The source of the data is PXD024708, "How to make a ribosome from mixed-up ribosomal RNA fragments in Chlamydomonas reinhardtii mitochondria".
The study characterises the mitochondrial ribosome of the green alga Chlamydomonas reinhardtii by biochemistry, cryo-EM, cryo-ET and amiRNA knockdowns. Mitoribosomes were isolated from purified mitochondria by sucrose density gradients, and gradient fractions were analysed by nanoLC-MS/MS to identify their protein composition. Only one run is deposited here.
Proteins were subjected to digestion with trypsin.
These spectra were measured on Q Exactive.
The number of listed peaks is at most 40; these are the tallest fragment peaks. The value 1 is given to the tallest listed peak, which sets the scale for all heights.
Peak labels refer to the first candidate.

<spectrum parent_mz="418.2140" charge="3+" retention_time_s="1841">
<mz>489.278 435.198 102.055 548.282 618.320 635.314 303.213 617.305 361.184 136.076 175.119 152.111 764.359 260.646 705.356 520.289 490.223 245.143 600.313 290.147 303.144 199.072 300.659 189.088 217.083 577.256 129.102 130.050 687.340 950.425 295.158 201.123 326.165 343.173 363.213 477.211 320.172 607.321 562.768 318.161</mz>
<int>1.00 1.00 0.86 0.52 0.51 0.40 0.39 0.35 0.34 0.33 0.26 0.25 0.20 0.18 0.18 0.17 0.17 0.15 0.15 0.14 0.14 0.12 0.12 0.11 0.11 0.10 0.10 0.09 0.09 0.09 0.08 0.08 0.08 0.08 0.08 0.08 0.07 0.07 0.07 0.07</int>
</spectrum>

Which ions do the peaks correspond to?
489.278 is y4; 435.198 is b3; 102.055 is immonium E; 548.282 is b4; 618.320 is y5; 635.314 is b5; 303.213 is y2; 617.305 is b5-18; 136.076 is immonium Y; 152.111 is y2(2+); 764.359 is b6; 705.356 is y6; 520.289 is a4; 245.143 is y4(2+); 600.313 is y5-18; 303.144 is b2-17; 199.072 is int SE-18; 300.659 is y5-18(2+); 189.088 is int SE-28; 217.083 is int SE; 129.102 is y1-18; 687.340 is y6-18; 950.425 is b8; 201.123 is int LS; 343.173 is int ADR; 320.172 is b2; 607.321 is a5; 318.161 is b5(2+)

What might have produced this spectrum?
YRDLSEADRK
Posterior probability: 0.99
Lower-ranked matches: none

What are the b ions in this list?
b2, b3, b4, b5, b6 and b8.

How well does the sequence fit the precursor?
From the calculated m/z, 418.2142, an error of -0.5 ppm follows.